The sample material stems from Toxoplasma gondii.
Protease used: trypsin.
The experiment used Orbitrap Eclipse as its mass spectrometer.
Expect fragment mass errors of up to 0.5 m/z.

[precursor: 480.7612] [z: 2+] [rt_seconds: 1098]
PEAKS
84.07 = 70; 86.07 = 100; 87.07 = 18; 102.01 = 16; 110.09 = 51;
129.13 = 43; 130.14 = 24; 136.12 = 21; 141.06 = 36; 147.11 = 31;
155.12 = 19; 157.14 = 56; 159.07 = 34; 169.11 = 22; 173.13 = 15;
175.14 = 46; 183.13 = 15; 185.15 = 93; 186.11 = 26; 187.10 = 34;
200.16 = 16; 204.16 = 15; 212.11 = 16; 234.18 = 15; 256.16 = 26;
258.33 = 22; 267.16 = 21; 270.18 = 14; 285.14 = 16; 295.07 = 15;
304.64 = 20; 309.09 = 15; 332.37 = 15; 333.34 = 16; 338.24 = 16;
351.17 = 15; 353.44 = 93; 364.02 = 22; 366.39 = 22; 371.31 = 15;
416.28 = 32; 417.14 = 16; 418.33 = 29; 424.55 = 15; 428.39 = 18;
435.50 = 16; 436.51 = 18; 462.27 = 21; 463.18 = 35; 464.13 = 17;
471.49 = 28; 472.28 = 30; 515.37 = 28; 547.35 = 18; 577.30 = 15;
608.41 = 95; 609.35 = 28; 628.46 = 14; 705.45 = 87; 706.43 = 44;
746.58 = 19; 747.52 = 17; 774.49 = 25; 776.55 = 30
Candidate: LAAPPGGYSK
Estimated probability: 0.99
PTMs: none
Elemental formula: C44H69N11O13
Mass error: +0.2 ppm
Matched intensity: 36%
Bond coverage: 6 of 9
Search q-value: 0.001
Protein's organism: Toxoplasma gondii
Measured neutral mass: 959.508 Da
Peak assignments:
608.41 → y6
353.44 → b4 or y7(2+)
185.15 → b2
705.45 → y7
157.14 → a2
706.43 → y7 isotope
129.13 → y1-18
147.11 → y1
776.55 → y8
609.35 → y6 isotope
256.16 → b3
136.12 → Imm-Y
234.18 → y2
424.55 → y9(2+)